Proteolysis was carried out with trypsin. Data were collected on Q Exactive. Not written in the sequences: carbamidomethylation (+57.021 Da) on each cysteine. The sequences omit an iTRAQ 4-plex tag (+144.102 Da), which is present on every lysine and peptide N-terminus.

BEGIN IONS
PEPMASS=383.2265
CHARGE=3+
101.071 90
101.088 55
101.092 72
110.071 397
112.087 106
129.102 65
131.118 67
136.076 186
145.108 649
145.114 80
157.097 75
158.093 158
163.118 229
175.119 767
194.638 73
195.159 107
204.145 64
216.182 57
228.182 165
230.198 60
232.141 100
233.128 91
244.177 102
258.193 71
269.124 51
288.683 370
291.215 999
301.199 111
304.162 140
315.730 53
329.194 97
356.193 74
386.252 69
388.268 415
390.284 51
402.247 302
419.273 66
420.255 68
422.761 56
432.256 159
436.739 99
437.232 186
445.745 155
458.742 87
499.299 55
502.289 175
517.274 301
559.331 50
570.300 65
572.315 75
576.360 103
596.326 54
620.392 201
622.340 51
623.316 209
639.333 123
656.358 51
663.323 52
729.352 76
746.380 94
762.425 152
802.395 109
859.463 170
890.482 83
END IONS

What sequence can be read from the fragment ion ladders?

Precursor m/z 383.2265, charge 3+, neutral mass 1146.658 Da.

Take water plus a proton (19.018) as the start and read the y series from the C-terminus:
y1 175.119: +156.101 = R
y2 304.162: +129.043 = E
y3 576.360: +272.198 = K(+144.10)
y 762.425: +186.065 = tentatively W, or A + D, or E + G, order unknown
y 890.482: +128.057 = Q
From: last y ion; to: whole peptide (MH+); difference: 257.18 = L/I with the terminal +144.10

b ions: N-terminus first, starting mass one proton (1.007):
b1 258.193: +257.186 = L/I with the terminal +144.10
b2 386.252: +128.059 = Q
b 572.315: +186.063 = tentatively W, or A + D, or E + G, order unknown
Delta (MH+ - H2O - last b): 557.34 = a gap, left open

These steps get as far as LQ<186.063>KER, leaving the gaps open. I and L are not distinguished.

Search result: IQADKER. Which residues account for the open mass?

186.063 Da is AD, whose residues add up to 186.064.
Calculated mass 1146.660 Da; observed 1146.658 Da.

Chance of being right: 99%
Marked peaks:
  175.12 y1
  304.16 y2
  576.36 y3
  288.68 y3^2
  762.43 y5
  890.48 y6
  445.75 y6^2
  258.19 b1
  386.25 b2
  572.32 b4
  422.76 b5^2
  158.09 y1-NH3
  559.33 y3-NH3
  436.74 y6-H2O^2
  437.23 y6-NH3^2
  230.20 a1
  517.27 internal DKE
  101.07 Imm-Q
  112.09 Imm-R-NH3
  145.11 cleaved tag